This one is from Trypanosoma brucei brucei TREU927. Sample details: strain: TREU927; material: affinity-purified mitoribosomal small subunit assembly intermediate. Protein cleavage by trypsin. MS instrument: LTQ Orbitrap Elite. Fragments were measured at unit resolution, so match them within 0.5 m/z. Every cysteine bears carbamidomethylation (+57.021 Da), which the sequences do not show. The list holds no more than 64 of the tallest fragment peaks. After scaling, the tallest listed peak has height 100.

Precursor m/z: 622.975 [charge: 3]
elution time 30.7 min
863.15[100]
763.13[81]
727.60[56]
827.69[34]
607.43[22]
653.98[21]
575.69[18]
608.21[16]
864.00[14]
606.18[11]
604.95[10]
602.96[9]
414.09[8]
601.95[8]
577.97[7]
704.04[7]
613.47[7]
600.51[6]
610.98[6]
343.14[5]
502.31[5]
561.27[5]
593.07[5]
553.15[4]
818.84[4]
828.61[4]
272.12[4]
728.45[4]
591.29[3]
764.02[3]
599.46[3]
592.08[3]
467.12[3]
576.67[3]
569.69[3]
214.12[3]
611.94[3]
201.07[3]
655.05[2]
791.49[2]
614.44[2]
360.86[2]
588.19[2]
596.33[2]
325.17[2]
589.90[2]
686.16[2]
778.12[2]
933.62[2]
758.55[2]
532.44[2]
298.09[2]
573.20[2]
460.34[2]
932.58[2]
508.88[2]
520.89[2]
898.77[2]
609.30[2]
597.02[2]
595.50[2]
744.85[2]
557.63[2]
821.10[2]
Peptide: AAAEAFAMTAPMSEGVGKK (99%)
PTMs: none; Formula: C80H131N21O26S2; Source protein: Manganese/iron superoxide dismutase C-terminal domain-containing protein (Tb04.26G5.610, Q585I1); Protein positions: 225-243; Species: Trypanosoma brucei; Measured neutral mass: 1865.903 Da
Assigned peaks:
214.12: b3
343.14: b4
414.09: b5
502.31: y10^2
561.27: b6
575.69: y17^3
653.98: y13^2
727.60: y14^2
763.13: b8 or y15^2
827.69: y16^2
863.15: y17^2